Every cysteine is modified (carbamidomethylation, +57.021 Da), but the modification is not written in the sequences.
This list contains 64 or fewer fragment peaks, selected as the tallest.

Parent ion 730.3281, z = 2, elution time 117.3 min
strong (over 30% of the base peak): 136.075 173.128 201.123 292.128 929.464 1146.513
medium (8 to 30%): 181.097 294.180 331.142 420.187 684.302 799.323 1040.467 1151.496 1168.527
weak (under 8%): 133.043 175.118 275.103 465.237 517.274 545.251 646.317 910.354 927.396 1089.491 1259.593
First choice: YQQLQDGMSDFK
Conf.: 0.99
Matched intensity: 39%
Cleavages seen: 6 of 11
Organism: Pseudomonas putida
Neutral mass: 1458.642 Da
Peak labels: 294.180: y2, 684.302: y6, 799.323: y7, 927.396: y8, 1040.467: y9, 1168.527: y10, 292.128: b2, 420.187: b3, 910.354: y8-17, 1151.496: y10-17, 275.103: b2-17, 136.075: imm. Y

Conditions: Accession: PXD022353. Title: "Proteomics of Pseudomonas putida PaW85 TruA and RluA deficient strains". Source species: Pseudomonas putida KT2440. Sample details: strain: PaW85 (KT2440 isogenic); material: whole cells; genotype: wild type; medium: M9 glucose + casamino acids; time: mid-log phase. The proteins had been digested by trypsin. Acquisition instrument: LTQ Orbitrap XL.